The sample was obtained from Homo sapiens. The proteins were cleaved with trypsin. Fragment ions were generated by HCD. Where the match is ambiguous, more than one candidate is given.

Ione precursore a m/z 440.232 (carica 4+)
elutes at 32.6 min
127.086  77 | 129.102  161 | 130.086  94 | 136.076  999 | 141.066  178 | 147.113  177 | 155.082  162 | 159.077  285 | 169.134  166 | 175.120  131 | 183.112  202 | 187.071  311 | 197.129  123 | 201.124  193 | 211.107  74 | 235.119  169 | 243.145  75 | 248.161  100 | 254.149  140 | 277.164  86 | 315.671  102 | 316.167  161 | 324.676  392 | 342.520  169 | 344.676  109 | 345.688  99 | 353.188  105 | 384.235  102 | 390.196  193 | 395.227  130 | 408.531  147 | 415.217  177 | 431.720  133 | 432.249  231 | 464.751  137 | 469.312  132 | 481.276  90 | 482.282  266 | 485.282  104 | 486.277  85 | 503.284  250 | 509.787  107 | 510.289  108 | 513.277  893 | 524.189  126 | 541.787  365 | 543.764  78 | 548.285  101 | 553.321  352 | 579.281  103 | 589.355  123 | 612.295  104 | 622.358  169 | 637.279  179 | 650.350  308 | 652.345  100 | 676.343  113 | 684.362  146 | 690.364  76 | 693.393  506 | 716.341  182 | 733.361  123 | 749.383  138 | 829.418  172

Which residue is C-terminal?
K, lysine.

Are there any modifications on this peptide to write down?
Yes, the peptide has oxidation on M11.

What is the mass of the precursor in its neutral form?
1756.899 Da [(m/z − 1.00728) × 4].

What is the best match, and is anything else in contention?
LRNEYGPVLHM(+15.99)PTSK
Posterior probability: 99%

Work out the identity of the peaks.
127.09 b2-NH3++
129.10 y1-H2O+
130.09 y1-NH3+
136.08 immonium Y
147.11 y1+
254.15 int(GPV)
342.52 y9+++
384.24 b3+
415.22 y7++
432.25 y4+
464.75 y8++
485.28 a4+
509.79 y10-CH4SO++
510.29 y10-CH4SO++ isotope
513.28 b4+
541.79 y10++
579.28 y5+
652.35 y6-CH4SO+
676.34 b5+
716.34 y6+
733.36 b6+
829.42 y7+